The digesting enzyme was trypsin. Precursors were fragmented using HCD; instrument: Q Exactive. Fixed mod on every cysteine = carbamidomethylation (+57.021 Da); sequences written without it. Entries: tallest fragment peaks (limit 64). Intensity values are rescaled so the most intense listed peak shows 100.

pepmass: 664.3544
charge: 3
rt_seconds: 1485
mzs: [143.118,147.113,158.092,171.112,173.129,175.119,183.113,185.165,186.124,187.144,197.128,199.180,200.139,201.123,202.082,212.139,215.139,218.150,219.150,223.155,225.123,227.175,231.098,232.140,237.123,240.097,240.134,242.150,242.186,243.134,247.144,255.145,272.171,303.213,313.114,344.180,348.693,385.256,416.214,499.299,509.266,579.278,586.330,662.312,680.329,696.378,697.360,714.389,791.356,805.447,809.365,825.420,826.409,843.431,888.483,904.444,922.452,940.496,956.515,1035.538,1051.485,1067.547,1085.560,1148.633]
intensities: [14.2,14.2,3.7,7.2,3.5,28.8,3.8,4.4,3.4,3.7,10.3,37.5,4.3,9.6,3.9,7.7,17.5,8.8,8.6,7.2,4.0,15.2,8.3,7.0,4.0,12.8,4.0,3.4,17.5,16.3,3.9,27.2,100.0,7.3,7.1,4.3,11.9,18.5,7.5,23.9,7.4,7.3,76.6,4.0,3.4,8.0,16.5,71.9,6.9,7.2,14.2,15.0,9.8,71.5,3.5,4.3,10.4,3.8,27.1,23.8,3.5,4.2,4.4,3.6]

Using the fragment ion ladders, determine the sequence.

Precursor m/z 664.3544 at 3+ works out to 1990.041 Da neutral mass.

y series (read from the C-terminus; start 19.018, water plus a proton):
y1 175.119: +156.101 = R
y2 272.171: +97.052 = P
y3 385.256: +113.085 = L/I
y4 499.299: +114.043 = N
y5 586.330: +87.031 = S
y6 714.389: +128.059 = Q
y7 843.431: +129.042 = E
y8 956.515: +113.084 = L/I
y9 1085.560: +129.045 = E
The gap from the last y ion to the whole peptide (MH+) is 905.49, which corresponds to residues left unassigned

b ions, from the N-terminus, starting at a proton (1.007):
b2 227.175: +226.168 = perhaps L/I + L/I
b? 805.447: +578.272 = residues left unassigned
b? 1035.538: +230.091 = a gap, perhaps E + T, or M + V

b 805.447 plus y 1085.560 differs from the neutral mass plus two protons by 101.05 = T

Together the steps give {226.168}{578.272}TELEQSNLPR, with each open stretch written as its mass. Read L as L or I.

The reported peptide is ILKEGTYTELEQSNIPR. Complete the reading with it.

226.168 Da is IL, whose residues add up to 226.168.
578.272 Da is KEGTY, whose residues add up to 578.270.
Peptide mass: 1990.037 Da (calculated).

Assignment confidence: confident
Annotated peaks:
158.092: y1-17
175.119: y1
199.180: a2
202.082: int. SN
215.139: int. EL-28
225.123: int. EL-18
227.175: b2
231.098: int. TE
242.186: int. LK
243.134: int. EL
255.145: y2-17
272.171: y2
344.180: int. TEL
348.693: y6-18^2+
385.256: y3
416.214: int. KEGT
499.299: y4
509.266: b9-18^2+
586.330: y5
696.378: y6-18
697.360: y6-17
714.389: y6
805.447: b7
825.420: y7-18
826.409: y7-17
843.431: y7
888.483: b8-18
956.515: y8
1035.538: b9
1067.547: y9-18
1085.560: y9